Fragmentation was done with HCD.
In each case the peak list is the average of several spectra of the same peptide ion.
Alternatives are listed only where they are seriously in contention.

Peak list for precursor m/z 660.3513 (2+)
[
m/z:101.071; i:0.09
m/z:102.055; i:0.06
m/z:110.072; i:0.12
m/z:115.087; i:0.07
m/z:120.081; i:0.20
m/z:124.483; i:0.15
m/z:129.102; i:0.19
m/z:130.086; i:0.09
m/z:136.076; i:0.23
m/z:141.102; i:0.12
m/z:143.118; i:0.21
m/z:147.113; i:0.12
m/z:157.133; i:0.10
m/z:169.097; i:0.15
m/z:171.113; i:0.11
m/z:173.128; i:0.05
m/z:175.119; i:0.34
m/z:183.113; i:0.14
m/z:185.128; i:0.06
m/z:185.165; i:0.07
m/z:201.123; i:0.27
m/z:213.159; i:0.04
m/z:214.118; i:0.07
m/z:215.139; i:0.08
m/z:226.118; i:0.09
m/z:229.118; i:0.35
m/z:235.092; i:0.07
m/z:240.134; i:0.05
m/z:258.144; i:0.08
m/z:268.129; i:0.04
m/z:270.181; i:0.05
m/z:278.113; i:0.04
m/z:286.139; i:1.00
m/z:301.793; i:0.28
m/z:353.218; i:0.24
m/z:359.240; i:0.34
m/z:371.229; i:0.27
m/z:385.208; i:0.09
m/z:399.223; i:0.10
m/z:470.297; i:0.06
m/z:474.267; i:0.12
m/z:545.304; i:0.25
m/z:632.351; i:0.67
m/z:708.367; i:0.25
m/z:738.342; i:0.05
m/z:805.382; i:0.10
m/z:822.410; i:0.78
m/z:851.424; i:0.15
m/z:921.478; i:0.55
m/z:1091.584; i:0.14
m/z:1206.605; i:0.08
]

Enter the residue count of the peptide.
The peptide is 12 residues long.

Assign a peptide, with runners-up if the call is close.
LDGLVNYADALR
Confidence: firm

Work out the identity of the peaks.
136.076	imm Y
143.118	int. GL-CO
157.133	int. AL-CO
171.113	int. GL
175.119	y1
185.128	int. AL
185.165	int. LV-CO
201.123	a2
213.159	int. LV
214.118	int. VN
229.118	b2
258.144	a3
268.129	b3-H2O
270.181	int. GLV
278.113	int. NY
286.139	b3
359.240	y3
371.229	a4
385.208	int. DGLV
399.223	b4
474.267	y4
545.304	y5
708.367	y6
805.382	y7-NH3
822.410	y7
921.478	y8
1091.584	y10
1206.605	y11

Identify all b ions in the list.
b2, b3 and b4.

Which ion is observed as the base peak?
m/z 286.139 is labelled b3, which refers to the first 3 residues (LDG), charge 1+.

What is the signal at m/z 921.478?
m/z 921.478 is assigned as y8, that is, the last 8 residues (VNYADALR), charge 1+.

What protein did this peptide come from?
Sensor histidine kinase DcuS (dcuS, P0AEC8), residues 334 to 345.